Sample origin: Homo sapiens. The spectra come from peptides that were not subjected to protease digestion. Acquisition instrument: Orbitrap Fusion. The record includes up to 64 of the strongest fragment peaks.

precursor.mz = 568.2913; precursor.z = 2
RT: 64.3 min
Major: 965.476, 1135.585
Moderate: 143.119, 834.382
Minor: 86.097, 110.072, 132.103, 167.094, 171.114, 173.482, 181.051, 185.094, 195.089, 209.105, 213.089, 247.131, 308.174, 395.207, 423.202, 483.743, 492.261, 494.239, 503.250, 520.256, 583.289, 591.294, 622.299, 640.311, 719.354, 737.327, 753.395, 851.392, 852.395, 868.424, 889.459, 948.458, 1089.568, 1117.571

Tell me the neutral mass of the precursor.
Result 1134.568 Da; calc: (m/z − 1.00728) × 2.

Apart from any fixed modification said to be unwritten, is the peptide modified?
No modification to report.

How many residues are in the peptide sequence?
It contains 11 residues.

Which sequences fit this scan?
GLPDLGHAQDL (confidence 99%)

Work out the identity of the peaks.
[(965.476, "y9"), (1135.585, "precursor"), (143.119, "a2"), (86.097, "imm L/I"), (868.424, "y8"), (753.395, "y7"), (213.089, "internal-PD"), (110.072, "imm H"), (591.294, "internal-PDLGHA"), (640.311, "y6"), (520.256, "internal-PDLGH"), (247.131, "y2"), (889.459, "b9"), (948.458, "y9-NH3"), (171.114, "b2"), (622.299, "y6-H2O"), (132.103, "y1"), (185.094, "internal-PD-CO"), (423.202, "internal-DLGH"), (583.289, "y5"), (195.089, "internal-GH"), (308.174, "internal-LGH"), (851.392, "y8-NH3"), (494.239, "b10-NH3++"), (167.094, "internal-GH-CO"), (209.105, "internal-HA")]